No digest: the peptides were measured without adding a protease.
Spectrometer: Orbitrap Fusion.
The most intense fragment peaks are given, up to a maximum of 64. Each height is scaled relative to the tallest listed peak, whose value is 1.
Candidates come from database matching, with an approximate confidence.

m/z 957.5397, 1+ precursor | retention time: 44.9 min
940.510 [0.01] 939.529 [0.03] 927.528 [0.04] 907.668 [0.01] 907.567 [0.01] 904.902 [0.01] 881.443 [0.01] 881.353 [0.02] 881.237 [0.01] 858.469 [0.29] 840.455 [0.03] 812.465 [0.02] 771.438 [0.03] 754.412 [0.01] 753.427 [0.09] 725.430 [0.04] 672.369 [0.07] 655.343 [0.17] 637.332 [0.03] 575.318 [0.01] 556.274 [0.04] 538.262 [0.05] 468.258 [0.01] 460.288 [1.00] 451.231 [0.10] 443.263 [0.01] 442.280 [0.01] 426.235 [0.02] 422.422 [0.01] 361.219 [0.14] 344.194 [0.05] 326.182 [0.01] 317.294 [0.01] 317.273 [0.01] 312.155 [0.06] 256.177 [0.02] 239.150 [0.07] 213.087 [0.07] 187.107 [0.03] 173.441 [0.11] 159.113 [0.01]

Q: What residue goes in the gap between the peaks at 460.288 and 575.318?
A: For a gap of 115.030, the match is aspartate (D), with residue mass 115.027.

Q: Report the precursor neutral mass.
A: Take the m/z, subtract 1.00728, multiply what remains by 1, and you get 956.532 Da.

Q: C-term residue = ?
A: Valine [V].

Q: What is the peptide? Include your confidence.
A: SVVPDVRSV - confident

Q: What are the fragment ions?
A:
361.219	y3
460.288	y4
575.318	y5
672.369	y6
771.438	y7
187.107	b2
753.427	b7
840.455	b8
442.280	y4-18
443.263	y4-17
655.343	y6-17
754.412	y7-17
159.113	a2
725.430	a7
812.465	a8
939.529	parent-18
940.510	parent-17
213.087	internal-PD
256.177	internal-VR
312.155	internal-VPD
468.258	internal-PDVR

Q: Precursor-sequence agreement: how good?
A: Calculation gives m/z 957.5364, hence an error of +3.5 ppm.

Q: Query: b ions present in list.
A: b2, b7 and b8.

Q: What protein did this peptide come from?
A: SWI/SNF-related matrix-associated actin-dependent regulator of chromatin subfamily E member 1 (SMARCE1, Q969G3), residues 210 to 218.

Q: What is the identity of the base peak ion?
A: The m/z 460.288 peak is y4, meaning the last 4 residues (VRSV), charge 1+.